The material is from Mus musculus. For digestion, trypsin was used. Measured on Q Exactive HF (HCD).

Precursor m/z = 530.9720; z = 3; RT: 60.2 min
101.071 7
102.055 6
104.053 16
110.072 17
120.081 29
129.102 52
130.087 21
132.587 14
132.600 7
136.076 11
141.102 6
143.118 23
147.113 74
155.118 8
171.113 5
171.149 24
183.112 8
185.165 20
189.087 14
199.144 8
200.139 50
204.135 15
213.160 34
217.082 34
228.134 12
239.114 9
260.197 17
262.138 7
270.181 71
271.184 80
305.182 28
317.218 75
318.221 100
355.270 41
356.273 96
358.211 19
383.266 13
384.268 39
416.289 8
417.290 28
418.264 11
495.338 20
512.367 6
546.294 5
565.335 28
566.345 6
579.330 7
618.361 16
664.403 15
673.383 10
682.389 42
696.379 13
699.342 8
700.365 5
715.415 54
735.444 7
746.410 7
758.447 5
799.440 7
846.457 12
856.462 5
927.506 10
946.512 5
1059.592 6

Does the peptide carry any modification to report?
No, none to report.

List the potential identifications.
NIARVSGGTAVFITGK
P(correct): 99%

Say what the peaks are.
{"y(1)": 147.113, "y(1)-H2O": 129.102, "a(2)": 200.139, "y(14)(2+)": 682.389, "F immonium": 120.081, "y(3)": 305.182, "y(5)": 565.335, "y(1)-NH3": 130.087, "y(2)": 204.135, "y(6)": 664.403, "b(2)": 228.134, "y(4)": 418.264, "b(10)": 927.506, "y(14)-H2O(2+)": 673.383, "y(7)": 735.444, "b(9)": 856.462}